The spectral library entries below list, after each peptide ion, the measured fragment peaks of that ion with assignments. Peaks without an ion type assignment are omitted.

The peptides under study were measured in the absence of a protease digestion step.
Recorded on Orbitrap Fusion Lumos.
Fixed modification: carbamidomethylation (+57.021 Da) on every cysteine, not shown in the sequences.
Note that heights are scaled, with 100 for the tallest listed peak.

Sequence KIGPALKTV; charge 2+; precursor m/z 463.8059
101.11 / 7 (a1)
118.09 / 6 (y1)
141.10 / 5 (int. PA-CO)
169.10 / 4 (int. PA)
185.13 / 4 (int. AL)
201.12 / 14 (y2-H2O)
214.19 / 6 (a2)
219.13 / 48 (y2)
224.18 / 8 (b2-H2O)
225.16 / 5 (b2-NH3)
226.12 / 20 (int. GPA)
242.19 / 30 (b2)
282.18 / 10 (b3-NH3)
299.21 / 5 (b3)
339.20 / 51 (int. IGPA)
347.23 / 29 (y3)
410.27 / 9 (int. PALK)
460.31 / 10 (y4)
467.30 / 32 (b5)
552.39 / 18 (a6)
563.35 / 4 (b6-NH3)
580.38 / 47 (b6)
628.40 / 17 (y6)
667.41 / 20 (y7-H2O)
685.42 / 89 (y7)
708.47 / 74 (b7)
780.49 / 6 (y8-H2O)
781.52 / 12 (a8)
791.51 / 12 (b8-H2O)
798.51 / 38 (y8)
809.52 / 38 (b8)
926.60 / 100 (prec)
Certainty: 0.98

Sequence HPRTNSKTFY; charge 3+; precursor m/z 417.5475
110.07 / 100 (immonium H)
120.08 / 37 (immonium F)
136.08 / 31 (immonium Y)
182.08 / 21 (y1)
221.13 / 12 (int. TF-CO)
235.12 / 4 (b2)
249.12 / 4 (int. TF)
254.16 / 3 (int. PR)
329.15 / 11 (y2)
469.25 / 2 (int. PRTN)
548.28 / 2 (y9-H2O²⁺)
556.28 / 5 (int. PRTNS)
606.31 / 4 (b5)
665.34 / 9 (a6)
675.33 / 2 (b6-H2O)
684.38 / 40 (int. PRTNSK)
693.34 / 2 (b6)
821.44 / 19 (b7)
922.48 / 15 (b8)
1113.56 / 30 (y9)
Certainty: 0.99